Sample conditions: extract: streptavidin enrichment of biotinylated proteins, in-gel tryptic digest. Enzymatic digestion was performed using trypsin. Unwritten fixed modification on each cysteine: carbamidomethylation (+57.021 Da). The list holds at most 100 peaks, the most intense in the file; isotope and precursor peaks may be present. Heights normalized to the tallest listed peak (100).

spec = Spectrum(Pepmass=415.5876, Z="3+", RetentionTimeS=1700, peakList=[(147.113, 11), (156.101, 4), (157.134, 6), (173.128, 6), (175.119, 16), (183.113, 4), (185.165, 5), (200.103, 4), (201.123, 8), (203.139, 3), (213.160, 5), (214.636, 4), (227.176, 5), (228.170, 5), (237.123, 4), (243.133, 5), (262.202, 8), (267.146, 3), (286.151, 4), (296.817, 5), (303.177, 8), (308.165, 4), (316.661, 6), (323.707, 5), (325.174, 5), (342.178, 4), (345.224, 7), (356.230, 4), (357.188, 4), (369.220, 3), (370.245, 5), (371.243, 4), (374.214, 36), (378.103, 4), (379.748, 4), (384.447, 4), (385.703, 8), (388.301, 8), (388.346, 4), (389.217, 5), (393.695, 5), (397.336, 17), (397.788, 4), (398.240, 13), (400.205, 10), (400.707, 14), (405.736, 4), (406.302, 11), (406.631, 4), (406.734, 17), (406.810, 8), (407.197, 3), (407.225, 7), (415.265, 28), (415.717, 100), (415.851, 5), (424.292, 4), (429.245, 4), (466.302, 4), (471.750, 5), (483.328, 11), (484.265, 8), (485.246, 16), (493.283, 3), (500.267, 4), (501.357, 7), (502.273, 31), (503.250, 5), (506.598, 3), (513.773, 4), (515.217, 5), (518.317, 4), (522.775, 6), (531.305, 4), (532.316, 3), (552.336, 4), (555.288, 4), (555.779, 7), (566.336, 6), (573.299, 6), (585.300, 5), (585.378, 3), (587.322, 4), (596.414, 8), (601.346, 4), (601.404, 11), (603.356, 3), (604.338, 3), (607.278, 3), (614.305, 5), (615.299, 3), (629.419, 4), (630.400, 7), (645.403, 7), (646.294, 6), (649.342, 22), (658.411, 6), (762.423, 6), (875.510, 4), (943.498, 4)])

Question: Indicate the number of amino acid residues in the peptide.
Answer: It has 10 residues.

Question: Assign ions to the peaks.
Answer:
175.119  y1
303.177  y2
374.214  y3
502.273  y4
649.342  y5
325.174  y5^2+
762.423  y6
875.510  y7
566.336  y9^2+
370.245  b3
483.328  b4
596.414  b5
286.151  y2-NH3
357.188  y3-NH3
484.265  y4-H2O
485.246  y4-NH3
316.661  y5-NH3^2+
466.302  b4-NH3
389.217  int(LFQ)

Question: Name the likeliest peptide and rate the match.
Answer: IKQILFQAQR
Probability correct: 0.99

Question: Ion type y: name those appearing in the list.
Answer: y1, y2, y3, y4, y5, y6, y7 and y9.

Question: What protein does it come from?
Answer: Uncharacterized protein (TGME49_258090, S8GBZ2), residues 942 to 951.